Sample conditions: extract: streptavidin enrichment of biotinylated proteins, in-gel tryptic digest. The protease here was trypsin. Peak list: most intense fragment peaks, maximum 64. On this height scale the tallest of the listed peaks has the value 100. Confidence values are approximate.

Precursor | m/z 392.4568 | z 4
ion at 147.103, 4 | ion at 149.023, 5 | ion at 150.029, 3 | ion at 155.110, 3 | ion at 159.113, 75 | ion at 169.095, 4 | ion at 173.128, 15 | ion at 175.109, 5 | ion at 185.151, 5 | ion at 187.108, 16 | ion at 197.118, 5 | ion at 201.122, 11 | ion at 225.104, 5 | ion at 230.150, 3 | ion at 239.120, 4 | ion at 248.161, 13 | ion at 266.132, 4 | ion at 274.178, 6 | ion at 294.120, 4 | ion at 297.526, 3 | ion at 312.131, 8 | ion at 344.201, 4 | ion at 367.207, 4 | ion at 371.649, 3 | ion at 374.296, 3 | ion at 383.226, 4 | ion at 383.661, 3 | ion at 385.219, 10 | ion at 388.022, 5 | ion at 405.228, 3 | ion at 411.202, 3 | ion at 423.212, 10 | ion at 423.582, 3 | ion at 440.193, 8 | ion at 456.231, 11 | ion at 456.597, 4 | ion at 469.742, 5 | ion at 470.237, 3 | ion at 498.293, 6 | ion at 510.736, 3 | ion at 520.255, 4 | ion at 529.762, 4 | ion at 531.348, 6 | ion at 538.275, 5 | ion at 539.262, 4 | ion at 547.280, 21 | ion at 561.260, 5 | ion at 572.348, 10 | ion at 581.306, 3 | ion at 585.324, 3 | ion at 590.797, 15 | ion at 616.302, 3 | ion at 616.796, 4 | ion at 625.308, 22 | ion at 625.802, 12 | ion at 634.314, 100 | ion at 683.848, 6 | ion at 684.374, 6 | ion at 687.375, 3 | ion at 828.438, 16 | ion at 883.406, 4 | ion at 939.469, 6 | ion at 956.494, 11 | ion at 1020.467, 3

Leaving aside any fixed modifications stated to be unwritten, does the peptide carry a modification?
No reportable modification.

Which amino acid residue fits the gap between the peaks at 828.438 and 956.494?
Subtraction gives 128.056, which matches the residue mass of glutamine (Q) (128.059).

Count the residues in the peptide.
14 residues long.

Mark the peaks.
159.113: int(SV-CO)
173.128: a2
187.108: int(SV)
201.122: b2
230.150: y2-H2O
248.161: y2
294.120: int(SSH-H2O)
312.131: int(SSH)
367.207: y3-H2O
385.219: y3
423.212: y11^3
456.231: y12^3
469.742: y8-H2O^2
470.237: y8-NH3^2
538.275: y9-H2O^2
547.280: y9^2
590.797: y10^2
625.308: y11-H2O^2
625.802: y11-NH3^2
634.314: y11^2
683.848: y12^2
684.374: y5
828.438: y7
939.469: y8-NH3
956.494: y8

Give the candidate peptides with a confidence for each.
LSVSSHQGSWLHTK - 0.99

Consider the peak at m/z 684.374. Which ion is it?
The peak at m/z 684.374 comes from y5, that is, the last 5 residues (WLHTK), charge 1+.

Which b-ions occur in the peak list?
b2.

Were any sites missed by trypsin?
Zero missed sites.

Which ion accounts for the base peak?
Ion y11^2 is the peak at m/z 634.314: the last 11 residues (SSHQGSWLHTK), charge 2+.